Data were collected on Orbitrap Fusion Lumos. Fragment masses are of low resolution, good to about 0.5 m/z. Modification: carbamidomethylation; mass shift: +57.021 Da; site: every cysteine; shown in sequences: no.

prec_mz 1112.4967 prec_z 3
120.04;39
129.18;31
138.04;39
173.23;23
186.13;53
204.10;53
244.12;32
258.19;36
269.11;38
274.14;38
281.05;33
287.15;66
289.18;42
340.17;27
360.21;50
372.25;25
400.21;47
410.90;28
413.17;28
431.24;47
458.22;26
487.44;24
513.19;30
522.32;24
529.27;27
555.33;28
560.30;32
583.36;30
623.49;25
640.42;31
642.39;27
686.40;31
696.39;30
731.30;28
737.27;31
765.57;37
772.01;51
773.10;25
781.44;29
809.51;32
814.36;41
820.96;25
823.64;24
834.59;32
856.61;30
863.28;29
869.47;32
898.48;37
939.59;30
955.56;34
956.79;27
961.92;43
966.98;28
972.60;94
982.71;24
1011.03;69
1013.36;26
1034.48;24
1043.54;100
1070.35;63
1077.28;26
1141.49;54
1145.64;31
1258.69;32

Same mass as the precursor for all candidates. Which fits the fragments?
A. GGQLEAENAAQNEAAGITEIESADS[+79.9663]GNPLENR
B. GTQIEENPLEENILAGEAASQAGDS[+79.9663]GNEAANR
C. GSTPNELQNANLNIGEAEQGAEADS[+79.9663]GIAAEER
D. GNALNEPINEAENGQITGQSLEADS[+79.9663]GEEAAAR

Pick B, GTQIEENPLEENILAGEAASQAGDS[+79.9663]GNEAANR. Number of matched b and y ions: 4 for A, 17 for B, 0 for C and 3 for D.

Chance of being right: 99%
Peak assignments: 289.18 y2 +NR, 360.21 y3 +A, 431.24 y4 +A, 560.30 y5 +E, 731.30 y7 +GN, 898.48 y8 +S[+79.9663], 1013.36 y9 +D, 1070.35 y10 +G, 1141.49 y11 +A, 814.36 y16++, 287.15 b3 +GTQ, 400.21 b4 +I, 529.27 b5 +E, 869.47 b8 +ENP, 1034.48 b20++, 413.17 y4-H2O, 458.22 y9-H3PO4++, 1043.54 y11-H3PO4, 522.32 y11-H3PO4++, 269.11 b3-H2O, 372.25 a4